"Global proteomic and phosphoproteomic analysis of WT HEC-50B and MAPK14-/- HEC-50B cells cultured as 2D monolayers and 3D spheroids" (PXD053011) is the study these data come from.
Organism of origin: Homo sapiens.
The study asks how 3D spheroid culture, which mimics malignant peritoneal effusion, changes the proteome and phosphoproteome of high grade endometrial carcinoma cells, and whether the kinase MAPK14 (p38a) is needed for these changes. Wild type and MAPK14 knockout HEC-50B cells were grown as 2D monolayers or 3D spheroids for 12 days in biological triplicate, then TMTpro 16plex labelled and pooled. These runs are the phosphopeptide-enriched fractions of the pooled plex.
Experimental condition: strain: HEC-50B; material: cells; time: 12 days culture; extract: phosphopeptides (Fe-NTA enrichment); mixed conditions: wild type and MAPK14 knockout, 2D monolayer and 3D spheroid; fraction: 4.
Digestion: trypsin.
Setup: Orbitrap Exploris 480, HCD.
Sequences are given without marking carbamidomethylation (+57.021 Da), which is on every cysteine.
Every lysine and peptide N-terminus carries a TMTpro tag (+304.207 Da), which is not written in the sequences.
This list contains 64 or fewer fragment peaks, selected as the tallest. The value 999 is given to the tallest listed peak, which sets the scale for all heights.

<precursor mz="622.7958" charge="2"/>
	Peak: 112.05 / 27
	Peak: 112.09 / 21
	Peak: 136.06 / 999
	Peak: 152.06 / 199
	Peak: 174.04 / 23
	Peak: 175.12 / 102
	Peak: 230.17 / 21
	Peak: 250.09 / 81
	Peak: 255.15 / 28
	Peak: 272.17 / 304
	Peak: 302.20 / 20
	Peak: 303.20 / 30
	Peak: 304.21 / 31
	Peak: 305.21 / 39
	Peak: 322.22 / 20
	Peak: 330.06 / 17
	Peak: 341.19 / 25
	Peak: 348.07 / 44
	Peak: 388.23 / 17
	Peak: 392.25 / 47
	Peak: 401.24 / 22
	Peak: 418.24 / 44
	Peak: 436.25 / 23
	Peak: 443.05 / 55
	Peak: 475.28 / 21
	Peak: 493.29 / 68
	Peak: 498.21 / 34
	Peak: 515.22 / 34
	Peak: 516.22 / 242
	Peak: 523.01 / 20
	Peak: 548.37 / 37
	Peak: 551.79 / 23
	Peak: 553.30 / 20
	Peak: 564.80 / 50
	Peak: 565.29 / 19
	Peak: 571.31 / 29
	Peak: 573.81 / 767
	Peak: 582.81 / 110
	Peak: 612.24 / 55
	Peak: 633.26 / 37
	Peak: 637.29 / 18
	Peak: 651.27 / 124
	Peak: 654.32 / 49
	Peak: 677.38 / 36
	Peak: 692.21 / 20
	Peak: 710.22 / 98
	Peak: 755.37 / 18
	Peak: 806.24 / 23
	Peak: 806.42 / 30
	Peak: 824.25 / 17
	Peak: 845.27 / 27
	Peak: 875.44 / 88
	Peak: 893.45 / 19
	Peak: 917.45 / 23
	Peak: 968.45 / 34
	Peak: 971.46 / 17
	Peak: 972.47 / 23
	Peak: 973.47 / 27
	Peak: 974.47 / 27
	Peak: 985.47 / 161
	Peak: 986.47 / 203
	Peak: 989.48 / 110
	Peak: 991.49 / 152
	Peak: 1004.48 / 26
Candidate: STPSES(ph)PR [99%]
Modifications: phosphorylation on S6; Matched intensity: 32%; Bonds covered: 6 of 7; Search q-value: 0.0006; Protein match: EF-hand calcium-binding domain-containing protein 7 (EFCAB7, A8K855); Species: Homo sapiens; Measured neutral mass: 1243.577 Da
Annotated peaks:
	Peak: 112.05 / 27 unknown
	Peak: 112.09 / 21 imm. R-17
	Peak: 136.06 / 999 unknown
	Peak: 152.06 / 199 unknown
	Peak: 174.04 / 23 unknown
	Peak: 175.12 / 102 y1
	Peak: 230.17 / 21 unknown
	Peak: 250.09 / 81 unknown
	Peak: 255.15 / 28 y2-17
	Peak: 272.17 / 304 y2
	Peak: 302.20 / 20 unknown
	Peak: 303.20 / 30 unknown
	Peak: 304.21 / 31 unknown
	Peak: 305.21 / 39 intact tag
	Peak: 322.22 / 20 unknown
	Peak: 330.06 / 17 unknown
	Peak: 341.19 / 25 y3-98
	Peak: 348.07 / 44 unknown
	Peak: 388.23 / 17 unknown
	Peak: 392.25 / 47 b1
	Peak: 401.24 / 22 unknown
	Peak: 418.24 / 44 unknown
	Peak: 436.25 / 23 unknown
	Peak: 443.05 / 55 unknown
	Peak: 475.28 / 21 b2-18
	Peak: 493.29 / 68 b2
	Peak: 498.21 / 34 unknown
	Peak: 515.22 / 34 unknown
	Peak: 516.22 / 242 unknown
	Peak: 523.01 / 20 unknown
	Peak: 548.37 / 37 unknown
	Peak: 551.79 / 23 unknown
	Peak: 553.30 / 20 unknown
	Peak: 564.80 / 50 unknown
	Peak: 565.29 / 19 unknown
	Peak: 571.31 / 29 unknown
	Peak: 573.81 / 767 parent-98(2+)
	Peak: 582.81 / 110 unknown
	Peak: 612.24 / 55 unknown
	Peak: 633.26 / 37 unknown
	Peak: 637.29 / 18 unknown
	Peak: 651.27 / 124 unknown
	Peak: 654.32 / 49 y6-98
	Peak: 677.38 / 36 b4
	Peak: 692.21 / 20 unknown
	Peak: 710.22 / 98 unknown
	Peak: 755.37 / 18 y7-98
	Peak: 806.24 / 23 unknown
	Peak: 806.42 / 30 b5
	Peak: 824.25 / 17 unknown
	Peak: 845.27 / 27 unknown
	Peak: 875.44 / 88 b6-98
	Peak: 893.45 / 19 unknown
	Peak: 917.45 / 23 unknown
	Peak: 968.45 / 34 unknown
	Peak: 971.46 / 17 unknown
	Peak: 972.47 / 23 unknown
	Peak: 973.47 / 27 unknown
	Peak: 974.47 / 27 unknown
	Peak: 985.47 / 161 unknown
	Peak: 986.47 / 203 unknown
	Peak: 989.48 / 110 unknown
	Peak: 991.49 / 152 unknown
	Peak: 1004.48 / 26 unknown